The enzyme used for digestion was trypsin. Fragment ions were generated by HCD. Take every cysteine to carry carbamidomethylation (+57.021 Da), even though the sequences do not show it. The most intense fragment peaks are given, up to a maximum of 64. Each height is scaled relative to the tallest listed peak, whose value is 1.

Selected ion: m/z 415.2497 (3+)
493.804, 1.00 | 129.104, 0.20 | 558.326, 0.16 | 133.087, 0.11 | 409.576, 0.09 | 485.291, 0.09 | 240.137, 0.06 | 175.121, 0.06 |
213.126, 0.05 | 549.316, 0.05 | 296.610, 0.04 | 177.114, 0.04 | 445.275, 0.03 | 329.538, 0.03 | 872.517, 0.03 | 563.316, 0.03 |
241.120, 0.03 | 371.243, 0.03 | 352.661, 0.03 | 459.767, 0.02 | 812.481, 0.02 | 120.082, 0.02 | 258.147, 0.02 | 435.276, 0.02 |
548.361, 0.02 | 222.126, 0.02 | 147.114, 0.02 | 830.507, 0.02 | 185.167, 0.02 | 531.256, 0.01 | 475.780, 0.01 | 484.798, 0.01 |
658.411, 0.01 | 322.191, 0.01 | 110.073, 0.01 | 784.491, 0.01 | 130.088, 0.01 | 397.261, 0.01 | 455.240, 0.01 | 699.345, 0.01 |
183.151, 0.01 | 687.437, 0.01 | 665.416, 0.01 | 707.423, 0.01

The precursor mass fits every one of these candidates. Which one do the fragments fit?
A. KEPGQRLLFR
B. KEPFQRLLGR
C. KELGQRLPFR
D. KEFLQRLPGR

A.

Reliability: 0.99
Fragment ions:
mz,ion
120.08,imm F
175.12,y1
240.14,b2-H2O
241.12,b2-NH3
258.15,b2
322.19,y2
329.54,y8+++
409.58,prec-NH3+++
435.28,y3
445.28,y7++
485.29,y8-NH3++
493.80,y8++
548.36,y4
549.32,y9-H2O++
558.33,y9++
665.42,int(PGQRLL)
687.44,y5-NH3
872.52,y7-NH3